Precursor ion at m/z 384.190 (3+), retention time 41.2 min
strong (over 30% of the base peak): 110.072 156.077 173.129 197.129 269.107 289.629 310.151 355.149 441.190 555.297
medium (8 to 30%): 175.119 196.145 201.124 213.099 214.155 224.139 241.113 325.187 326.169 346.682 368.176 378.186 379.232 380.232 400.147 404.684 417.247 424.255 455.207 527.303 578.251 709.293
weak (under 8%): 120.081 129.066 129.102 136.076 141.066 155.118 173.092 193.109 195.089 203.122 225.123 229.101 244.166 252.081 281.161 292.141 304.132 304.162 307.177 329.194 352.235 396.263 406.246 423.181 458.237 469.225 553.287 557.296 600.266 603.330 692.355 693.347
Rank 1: QLTVMHMPGH, very strong, 99%
Modified residues: none
Chemical formula: C49H79N15O13S2
Calculated monoisotopic mass: 1149.5423 Da
Cleavages seen: 8 of 9
Protein's organism: Homo sapiens
Measured neutral mass: 1149.548 Da
Peak identities: 156.077 y1+ +H, 213.099 y2+ +G, 310.151 y3+ +P, 441.190 y4+ +M, 578.251 y5+ +H, 289.629 y5++, 709.293 y6+ +M, 355.149 y6++, 404.684 y7++ +V, 455.207 y8++ +T, 195.089 y2-H2O+, 292.141 y3-H2O+, 423.181 y4-H2O+, 224.139 b2-H2O+, 225.123 b2-NH3+, 325.187 b3-H2O+, 326.169 b3-NH3+, 424.255 b4-H2O+, 555.297 b5-H2O+, 692.355 b6-H2O+, 346.682 b6-H2O++, 214.155 a2+, 378.186 precursor-H2O+++, 173.129 int. TV-CO, 201.124 int. TV, 229.101 int. MP, 241.113 int. MH-CO, 269.107 int. MH, 368.176 int. VMH, 400.147 int. MHM, 469.225 int. TVMH, 110.072 imm. H

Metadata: Origin (species): Homo sapiens. Fragmentation | HCD.